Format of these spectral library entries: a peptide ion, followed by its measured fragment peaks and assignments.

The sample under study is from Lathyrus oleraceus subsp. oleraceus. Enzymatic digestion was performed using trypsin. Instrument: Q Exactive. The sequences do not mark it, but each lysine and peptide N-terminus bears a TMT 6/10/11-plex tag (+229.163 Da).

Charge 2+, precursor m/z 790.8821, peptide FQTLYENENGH
mass=110.072, height=82.8 H immonium
mass=136.076, height=29.2 Y immonium
mass=156.077, height=100.0 y_1
mass=167.093, height=9.3
mass=175.119, height=16.6
mass=195.088, height=17.1 y_2-H2O
mass=213.098, height=45.6 y_2
mass=226.082, height=8.1
mass=230.170, height=71.2 whole tag
mass=253.248, height=57.0
mass=255.258, height=69.7
mass=259.271, height=65.2
mass=288.203, height=16.9
mass=293.088, height=9.4
mass=317.202, height=13.3
mass=349.243, height=17.5 a_1
mass=375.141, height=9.8
mass=377.238, height=37.6 b_1
mass=402.218, height=26.5
mass=477.303, height=11.3 a_2
mass=505.297, height=46.9 b_2
mass=549.286, height=18.8
mass=562.313, height=8.7
mass=578.350, height=14.8 a_3
mass=588.335, height=14.3 b_3-H2O
mass=606.345, height=76.7 b_3
mass=646.367, height=18.6
mass=650.335, height=40.6
mass=678.329, height=61.6
mass=691.433, height=17.9 a_4
mass=701.420, height=12.2 b_4-H2O
mass=719.429, height=67.3 b_4
mass=763.417, height=11.5
mass=854.497, height=13.0 a_5
mass=882.494, height=35.9 b_5
mass=935.451, height=13.4
mass=1011.535, height=21.2 b_6
mass=1125.577, height=13.3 b_7
mass=1422.682, height=10.7
mass=1580.822, height=11.3
Match confidence: very strong

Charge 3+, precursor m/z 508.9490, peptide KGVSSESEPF
mass=120.081, height=6.1 F immonium
mass=136.076, height=12.1
mass=166.086, height=5.0 y_1
mass=175.119, height=4.0
mass=230.170, height=38.8 whole tag
mass=253.245, height=58.7
mass=255.259, height=65.8
mass=257.265, height=63.3
mass=259.272, height=56.9
mass=263.139, height=71.3 y_2
mass=351.312, height=3.8
mass=358.230, height=4.3
mass=374.260, height=4.6
mass=376.276, height=16.1
mass=401.782, height=7.7
mass=616.355, height=4.0
mass=644.448, height=10.7 b_2
mass=715.524, height=29.4 a_3
mass=743.518, height=25.1 b_3
mass=830.554, height=23.7 b_4
mass=859.536, height=5.0
mass=861.512, height=5.7
mass=887.574, height=3.7
mass=889.495, height=5.0
mass=889.587, height=37.2 a_5
mass=899.570, height=6.4 b_5-H2O
mass=917.581, height=33.3 b_5
mass=943.596, height=4.1
mass=1000.620, height=5.4
mass=1016.663, height=22.8
mass=1018.630, height=100.0 a_6
mass=1028.613, height=8.8 b_6-H2O
mass=1046.623, height=88.1 b_6
mass=1103.653, height=3.8
mass=1105.663, height=27.7 a_7
mass=1115.647, height=37.5 b_7-H2O
mass=1133.661, height=42.6 b_7
mass=1216.692, height=6.8
mass=1234.702, height=22.3 a_8
mass=1262.699, height=7.7 b_8
Match confidence: very strong

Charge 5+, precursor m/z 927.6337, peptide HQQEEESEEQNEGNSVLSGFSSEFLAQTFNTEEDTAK
mass=120.081, height=90.2 F immonium
mass=217.082, height=11.8 internal-ES
mass=230.170, height=48.2 whole tag
mass=241.086, height=18.9
mass=244.093, height=13.7 internal-NE
mass=253.247, height=33.0
mass=255.257, height=35.7
mass=257.265, height=36.8
mass=259.270, height=37.6
mass=261.160, height=11.4 internal-FL
mass=367.230, height=24.8 b_1
mass=376.276, height=100.0 y_1
mass=376.698, height=12.3 b_4++
mass=447.313, height=64.8 y_2
mass=495.287, height=23.7 b_2
mass=505.741, height=21.7 b_6++
mass=540.252, height=16.1 b_7-H2O++
mass=548.360, height=43.2 y_3
mass=549.259, height=14.4 b_7++
mass=613.779, height=12.5 b_8++
mass=623.346, height=11.1 b_3
mass=645.377, height=12.8 y_4-H2O
mass=663.386, height=33.5 y_4
mass=678.303, height=20.4 b_9++
mass=752.389, height=19.3 b_4
mass=792.431, height=33.7 y_5
mass=799.348, height=12.8 b_11++
mass=863.869, height=20.8 b_12++
mass=881.431, height=46.6 b_5
mass=921.475, height=16.7 y_6
mass=975.404, height=14.6
mass=1010.469, height=24.2 b_6
mass=1080.497, height=18.5
mass=1097.510, height=17.5 b_7
mass=1136.565, height=12.5 y_8
mass=1208.543, height=17.1 b_8-H2O
mass=1226.551, height=25.5 b_8
mass=1355.594, height=34.4 b_9
mass=1966.818, height=18.6 b_15-H2O
mass=5000.000, height=50.0
Match confidence: very strong

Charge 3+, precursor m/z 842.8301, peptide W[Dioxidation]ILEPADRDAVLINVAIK
mass=110.071, height=5.6
mass=120.081, height=10.6
mass=136.076, height=4.4
mass=138.055, height=12.5
mass=173.149, height=4.0
mass=175.119, height=4.0
mass=186.153, height=5.0
mass=188.160, height=4.3
mass=230.170, height=55.1 whole tag
mass=247.197, height=10.1
mass=253.248, height=100.0
mass=255.253, height=75.8
mass=257.260, height=56.3
mass=259.266, height=44.4
mass=359.212, height=5.9
mass=376.275, height=31.3 y_1
mass=420.242, height=3.8 a_1
mass=448.239, height=18.1 b_1
mass=477.323, height=5.6
mass=489.360, height=11.6 y_2
mass=533.329, height=9.1 a_2
mass=538.226, height=5.7
mass=559.330, height=6.0
mass=560.396, height=12.1 y_3
mass=561.323, height=7.4 b_2
mass=672.412, height=3.9
mass=674.407, height=10.9 b_3
mass=679.351, height=3.8 b_9++
mass=720.955, height=4.8 y_11++
mass=773.508, height=6.7 y_5
mass=800.477, height=6.8
mass=803.449, height=25.8 b_4
mass=807.450, height=4.3
mass=863.019, height=7.2
mass=914.511, height=4.8
mass=1640.892, height=5.8 b_12
mass=1868.007, height=16.6 b_14
mass=2011.099, height=4.3
mass=2218.234, height=10.5
mass=2526.470, height=22.3 p
Match confidence: strong